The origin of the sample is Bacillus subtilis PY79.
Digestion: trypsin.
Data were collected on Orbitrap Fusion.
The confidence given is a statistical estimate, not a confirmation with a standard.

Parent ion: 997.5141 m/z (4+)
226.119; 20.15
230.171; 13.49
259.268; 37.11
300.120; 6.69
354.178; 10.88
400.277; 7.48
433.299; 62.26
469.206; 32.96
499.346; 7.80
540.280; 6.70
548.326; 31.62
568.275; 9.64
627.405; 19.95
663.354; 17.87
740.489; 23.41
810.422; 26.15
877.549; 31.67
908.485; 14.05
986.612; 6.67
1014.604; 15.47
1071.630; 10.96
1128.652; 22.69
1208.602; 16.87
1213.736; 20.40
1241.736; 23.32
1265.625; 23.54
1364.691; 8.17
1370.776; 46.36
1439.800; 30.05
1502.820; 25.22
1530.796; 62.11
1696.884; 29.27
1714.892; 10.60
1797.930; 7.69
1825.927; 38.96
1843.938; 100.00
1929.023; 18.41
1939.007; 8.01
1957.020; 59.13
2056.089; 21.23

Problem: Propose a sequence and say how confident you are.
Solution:
1) [+229.1629]-AVVQIHHGGIEC[+57.0215]PSELVPQQDVVGPSDVFDN[+0.9840]GK[+229.1629]	99%

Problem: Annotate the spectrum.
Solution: 226.119 = internal PQ | 230.171 = tag ion | 300.120 = internal PSD | 354.178 = internal PQQ | 400.277 = b2 | 433.299 = y2 | 469.206 = internal PQQD | 499.346 = b3 | 548.326 = y3 | 568.275 = internal PQQDV | 627.405 = b4 | 663.354 = y4 | 740.489 = b5 | 810.422 = y5 | 877.549 = b6 | 986.612 = a7 | 1014.604 = b7 | 1071.630 = b8 | 1128.652 = b9 | 1208.602 = y9 | 1213.736 = a10 | 1241.736 = b10 | 1265.625 = y10 | 1364.691 = y11 | 1370.776 = b11 | 1696.884 = b14-H2O | 1714.892 = b14 | 1825.927 = b15-H2O | 1843.938 = b15 | 1929.023 = a16 | 1939.007 = b16-H2O | 1957.020 = b16 | 2056.089 = b17

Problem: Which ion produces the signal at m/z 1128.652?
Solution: At m/z 1128.652: b9, corresponding to the first 9 residues (AVVQIHHGG), charge 1+.